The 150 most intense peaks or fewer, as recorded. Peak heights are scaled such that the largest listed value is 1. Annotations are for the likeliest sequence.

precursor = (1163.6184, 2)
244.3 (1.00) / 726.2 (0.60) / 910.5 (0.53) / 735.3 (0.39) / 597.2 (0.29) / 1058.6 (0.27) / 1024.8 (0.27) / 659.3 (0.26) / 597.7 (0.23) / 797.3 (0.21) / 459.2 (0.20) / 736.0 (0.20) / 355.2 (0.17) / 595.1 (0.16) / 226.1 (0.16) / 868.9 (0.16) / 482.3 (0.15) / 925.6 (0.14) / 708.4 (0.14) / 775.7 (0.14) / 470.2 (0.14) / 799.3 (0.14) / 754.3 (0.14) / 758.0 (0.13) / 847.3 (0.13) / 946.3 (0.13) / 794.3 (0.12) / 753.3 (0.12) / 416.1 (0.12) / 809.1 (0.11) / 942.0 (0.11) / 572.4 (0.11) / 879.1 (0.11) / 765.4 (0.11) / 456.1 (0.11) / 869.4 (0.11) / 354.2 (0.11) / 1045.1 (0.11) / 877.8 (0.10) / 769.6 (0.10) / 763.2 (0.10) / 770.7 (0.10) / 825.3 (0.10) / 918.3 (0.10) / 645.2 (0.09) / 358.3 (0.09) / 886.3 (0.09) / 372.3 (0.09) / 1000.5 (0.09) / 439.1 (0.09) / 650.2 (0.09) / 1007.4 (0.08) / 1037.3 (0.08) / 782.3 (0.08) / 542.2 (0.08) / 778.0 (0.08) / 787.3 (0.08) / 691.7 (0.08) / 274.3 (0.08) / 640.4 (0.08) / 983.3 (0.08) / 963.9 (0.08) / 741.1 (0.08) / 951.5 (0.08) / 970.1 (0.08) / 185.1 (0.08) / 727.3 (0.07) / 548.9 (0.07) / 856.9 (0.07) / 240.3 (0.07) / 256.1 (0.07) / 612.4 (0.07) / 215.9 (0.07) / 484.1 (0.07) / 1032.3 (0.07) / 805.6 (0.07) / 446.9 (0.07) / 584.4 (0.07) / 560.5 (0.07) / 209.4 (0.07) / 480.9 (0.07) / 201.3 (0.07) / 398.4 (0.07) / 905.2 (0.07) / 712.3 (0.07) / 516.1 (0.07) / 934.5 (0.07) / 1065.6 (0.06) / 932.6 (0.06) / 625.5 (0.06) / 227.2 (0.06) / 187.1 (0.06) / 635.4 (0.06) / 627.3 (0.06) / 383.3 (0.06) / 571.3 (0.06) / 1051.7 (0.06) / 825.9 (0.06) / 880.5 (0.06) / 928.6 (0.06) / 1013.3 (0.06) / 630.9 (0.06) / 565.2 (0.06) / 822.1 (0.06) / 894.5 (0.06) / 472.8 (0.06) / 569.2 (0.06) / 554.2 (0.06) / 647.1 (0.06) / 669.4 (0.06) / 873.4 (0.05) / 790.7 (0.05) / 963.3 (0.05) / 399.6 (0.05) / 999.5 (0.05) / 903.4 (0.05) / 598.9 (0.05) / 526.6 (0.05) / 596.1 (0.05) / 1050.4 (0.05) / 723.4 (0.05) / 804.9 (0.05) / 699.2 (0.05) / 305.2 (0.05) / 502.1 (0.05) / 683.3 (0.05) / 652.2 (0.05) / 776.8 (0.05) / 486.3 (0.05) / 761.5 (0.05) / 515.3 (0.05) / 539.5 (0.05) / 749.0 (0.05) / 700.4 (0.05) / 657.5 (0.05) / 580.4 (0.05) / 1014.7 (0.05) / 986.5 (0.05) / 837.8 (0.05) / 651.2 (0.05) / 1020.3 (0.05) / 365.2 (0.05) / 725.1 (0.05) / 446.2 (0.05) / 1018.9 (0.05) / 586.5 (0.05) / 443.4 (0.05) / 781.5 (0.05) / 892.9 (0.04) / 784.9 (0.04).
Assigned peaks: 226.1 y2-H2O, 244.3 y2, 354.2 y3-H2O, 355.2 a3 or y3-NH3, 365.2 b3-H2O, 372.3 y3, 383.3 b3, 459.2 y4, 482.3 b4, 572.4 y5, 597.2 b5, 659.3 y6, 708.4 b6-H2O, 726.2 b6, 727.3 b6 M+1, 735.3 b13++, 765.4 y14++, 797.3 b7, 910.5 b8, 1007.4 b9-NH3, 1058.6 y10
Possible identities:
1) RLIVDEAINEDNSVVSLSQPK [0.99]
Modified residues: none
Elemental formula: C99H168N28O36
Calculated mass: 2325.2176 Da
Share of listed intensity explained: 34%
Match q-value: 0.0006
Protein's organism: Mus musculus
Measured neutral mass: 2325.222 Da
Termini: one end was not made by the enzyme
Order taken from the database: R1-I3, N9-D11, N12-S13, P20-K21

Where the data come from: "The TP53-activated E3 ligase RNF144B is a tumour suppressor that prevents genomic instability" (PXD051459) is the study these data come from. Species of origin: Mus musculus. Protein digestion was performed with trypsin. The fragmentation method was HCD, and the measurements were made on Orbitrap Eclipse. Fragment m/z values are accurate only to about 0.5.